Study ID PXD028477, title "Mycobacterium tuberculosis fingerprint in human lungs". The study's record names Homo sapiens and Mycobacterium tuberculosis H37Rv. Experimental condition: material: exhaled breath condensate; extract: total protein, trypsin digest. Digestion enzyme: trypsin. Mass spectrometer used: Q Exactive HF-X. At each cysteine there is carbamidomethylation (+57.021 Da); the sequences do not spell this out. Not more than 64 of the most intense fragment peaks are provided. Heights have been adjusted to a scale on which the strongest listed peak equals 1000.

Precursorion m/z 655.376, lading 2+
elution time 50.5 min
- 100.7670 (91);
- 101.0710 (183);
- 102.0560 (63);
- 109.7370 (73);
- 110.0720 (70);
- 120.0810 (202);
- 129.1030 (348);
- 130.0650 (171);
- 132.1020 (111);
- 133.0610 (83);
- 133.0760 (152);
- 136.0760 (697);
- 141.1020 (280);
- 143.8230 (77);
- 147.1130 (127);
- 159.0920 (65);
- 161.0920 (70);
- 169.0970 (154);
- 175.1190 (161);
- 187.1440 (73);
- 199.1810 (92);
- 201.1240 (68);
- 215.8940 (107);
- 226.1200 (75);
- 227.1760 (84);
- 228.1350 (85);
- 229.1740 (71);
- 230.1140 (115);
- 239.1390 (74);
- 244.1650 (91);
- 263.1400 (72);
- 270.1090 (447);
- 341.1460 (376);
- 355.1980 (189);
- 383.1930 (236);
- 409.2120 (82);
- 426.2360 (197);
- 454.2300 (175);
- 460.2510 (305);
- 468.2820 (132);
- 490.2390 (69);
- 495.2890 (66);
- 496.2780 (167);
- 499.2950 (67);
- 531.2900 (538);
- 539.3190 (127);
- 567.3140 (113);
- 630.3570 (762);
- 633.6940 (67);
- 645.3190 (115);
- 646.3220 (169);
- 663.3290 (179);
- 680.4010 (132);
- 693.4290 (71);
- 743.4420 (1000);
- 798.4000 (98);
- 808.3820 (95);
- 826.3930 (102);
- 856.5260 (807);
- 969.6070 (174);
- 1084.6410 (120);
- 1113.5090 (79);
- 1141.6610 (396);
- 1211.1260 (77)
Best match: APGDLLLVAPTSR
Confidence: very strong, 99%
Chemical formula: C58H100N16O18 | Monoisotopic mass: 1308.7402 Da | Protein match: Uncharacterized membrane protein Rv3691 (Rv3691, O69659) | Protein's organism: Mycobacterium tuberculosis | Residues the ladder does not order: A1-P2, P10-S12
Fragment ions:
175.1190	y1
460.2510	y4
531.2900	y5
630.3570	y6
743.4420	y7
856.5260	y8
969.6070	y9
1084.6410	y10
1141.6610	y11
169.0970	b2
226.1200	b3
341.1460	b4
454.2300	b5
567.3140	b6
680.4010	b7
141.1020	a2
426.2360	a5
539.3190	a6
199.1810	LL-CO internal
227.1760	LL internal
270.1090	PGD internal
383.1930	PGDL internal
496.2780	PGDLL internal